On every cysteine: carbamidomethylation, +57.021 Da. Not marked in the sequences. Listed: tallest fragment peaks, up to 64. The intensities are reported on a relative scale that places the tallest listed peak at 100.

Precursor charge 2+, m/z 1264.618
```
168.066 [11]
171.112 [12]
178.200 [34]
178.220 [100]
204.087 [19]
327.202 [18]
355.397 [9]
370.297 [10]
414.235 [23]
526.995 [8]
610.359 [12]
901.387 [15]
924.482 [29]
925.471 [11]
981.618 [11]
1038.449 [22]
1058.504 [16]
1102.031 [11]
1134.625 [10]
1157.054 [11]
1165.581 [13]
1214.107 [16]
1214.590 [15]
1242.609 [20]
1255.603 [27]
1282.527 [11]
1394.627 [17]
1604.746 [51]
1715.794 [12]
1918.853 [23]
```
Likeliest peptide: TPKSPVGEQPILNEHTFCAGMSK (90%)
Elemental formula: C109H174N30O35S2
Backbone bonds with an ion: 9 of 22
Neutral mass: 2527.221 Da
Peak assignments:
```
168.066 [11] [none]
171.112 [12] [a(2)]
178.200 [34] [none]
178.220 [100] [none]
204.087 [19] [none]
327.202 [18] [b(3)]
355.397 [9] [none]
370.297 [10] [none]
414.235 [23] [b(4)]
526.995 [8] [none]
610.359 [12] [b(6)]
901.387 [15] [y(8)]
924.482 [29] [b(9)]
925.471 [11] [none]
981.618 [11] [none]
1038.449 [22] [y(9)]
1058.504 [16] [none]
1102.031 [11] [none]
1134.625 [10] [b(11)]
1157.054 [11] [y(21)-NH3++]
1165.581 [13] [y(21)++]
1214.107 [16] [y(22)++]
1214.590 [15] [none]
1242.609 [20] [none]
1255.603 [27] [precursor-H2O++]
1282.527 [11] [none]
1394.627 [17] [y(12)]
1604.746 [51] [y(14)]
1715.794 [12] [y(15)-NH3]
1918.853 [23] [y(17)]
```

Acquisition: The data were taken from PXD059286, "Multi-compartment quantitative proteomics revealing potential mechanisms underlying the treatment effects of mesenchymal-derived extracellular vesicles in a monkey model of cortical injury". The sample was taken from Macaca mulatta. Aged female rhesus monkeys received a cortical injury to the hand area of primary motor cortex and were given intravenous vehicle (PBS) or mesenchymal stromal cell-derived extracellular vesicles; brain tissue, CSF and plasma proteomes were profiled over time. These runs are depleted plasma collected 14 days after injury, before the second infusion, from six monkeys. enzyme=trypsin. Measured on Orbitrap Fusion Lumos (HCD).